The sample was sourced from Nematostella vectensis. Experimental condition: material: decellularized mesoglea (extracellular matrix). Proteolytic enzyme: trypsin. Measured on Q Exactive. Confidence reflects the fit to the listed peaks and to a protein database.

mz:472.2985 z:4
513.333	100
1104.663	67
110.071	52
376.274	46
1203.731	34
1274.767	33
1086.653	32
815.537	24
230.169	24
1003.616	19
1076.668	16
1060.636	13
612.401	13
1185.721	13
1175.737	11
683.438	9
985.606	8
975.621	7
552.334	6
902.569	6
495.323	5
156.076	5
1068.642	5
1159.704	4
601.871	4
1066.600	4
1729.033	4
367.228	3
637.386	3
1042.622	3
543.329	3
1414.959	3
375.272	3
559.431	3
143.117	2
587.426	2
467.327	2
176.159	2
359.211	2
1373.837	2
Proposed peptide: [TMT6plex]-K[TMT6plex]LDSTTVAVHK[TMT6plex]
Assignment confidence: very strong
Formula: C76[13C]12H151N18[15N]3O23 | Calculated monoisotopic mass: 1885.1605 Da | Error: +2.3 ppm | Share of listed intensity explained: 88% | Backbone bonds with an ion: 9 of 10 | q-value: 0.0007 | Measured neutral mass: 1885.165 Da | Order not shown by the fragments: L2-D3
Fragment assignments: 513.33 (y2+); 1104.66 (b6+); 110.07 (H immonium); 376.27 (y1+); 1203.73 (b7+); 1274.77 (b8+); 1086.65 (b6-H2O+); 815.54 (b3+); 230.17 (cleaved tag); 1003.62 (b5+); 1076.67 (a6+); 612.40 (y3+); 1185.72 (b7-H2O+); 1175.74 (a7+); 683.44 (y4+); 985.61 (b5-H2O+); 975.62 (a5+); 902.57 (b4+); 495.32 (y2-H2O+); 559.43 (a1+); 587.43 (b1+); 1373.84 (b9+)